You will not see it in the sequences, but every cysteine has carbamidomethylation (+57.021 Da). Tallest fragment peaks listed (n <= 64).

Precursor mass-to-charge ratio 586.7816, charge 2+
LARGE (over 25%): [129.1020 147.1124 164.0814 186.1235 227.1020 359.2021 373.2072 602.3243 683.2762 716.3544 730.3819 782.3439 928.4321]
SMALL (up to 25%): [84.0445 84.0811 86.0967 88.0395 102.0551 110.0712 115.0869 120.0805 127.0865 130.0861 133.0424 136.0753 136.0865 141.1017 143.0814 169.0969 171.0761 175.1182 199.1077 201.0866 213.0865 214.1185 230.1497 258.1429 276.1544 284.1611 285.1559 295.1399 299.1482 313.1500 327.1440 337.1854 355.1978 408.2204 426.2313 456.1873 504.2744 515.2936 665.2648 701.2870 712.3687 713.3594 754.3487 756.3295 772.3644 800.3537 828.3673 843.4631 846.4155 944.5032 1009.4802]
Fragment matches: 147.1124 is y1 +K | 276.1544 is y2 +E | 373.2072 is y3 +P | 846.4155 is y8 | 1009.4802 is y9 +Y | 164.0814 is b1 +[Delta:H(2)C(2)]-H | 327.1440 is b2 +Y | 456.1873 is b3 +E | 701.2870 is b6 +GST | 800.3537 is b7 +V | 129.1020 is y1-H2O | 130.0861 is y1-NH3 | 258.1429 is y2-H2O | 355.1978 is y3-H2O | 683.2762 is b6-H2O | 782.3439 is b7-H2O | 136.0865 is a1 | 299.1482 is a2 | 772.3644 is a7 | 84.0445 is imm(E-H2O) | 84.0811 is imm(K-NH3) | 102.0551 is imm(E) | 110.0712 is imm(H) | 136.0753 is imm(Y)
ID: [Delta:H(2)C(2)]-HYEGSTVPEK
Conf.: 0.85
Other contenders: something unlisted, probability 0.15
Mods: an acetaldehyde adduct on the N-terminus; Monoisotopic mass: 1171.5510 Da; Precursor mass error: -2.0 ppm; Cleavages seen: 7 of 9; Precursor neutral mass: 1171.549 Da; Order not fixed by the main ion series: G4-T6

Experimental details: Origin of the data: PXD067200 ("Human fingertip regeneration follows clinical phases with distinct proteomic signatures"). This sample is of Homo sapiens origin. Experimental condition: material: wound fluid; clinical group: fingertip amputation wound; treatment: silicone finger cap. Protein cleavage by trypsin. Acquisition instrument: Q Exactive HF.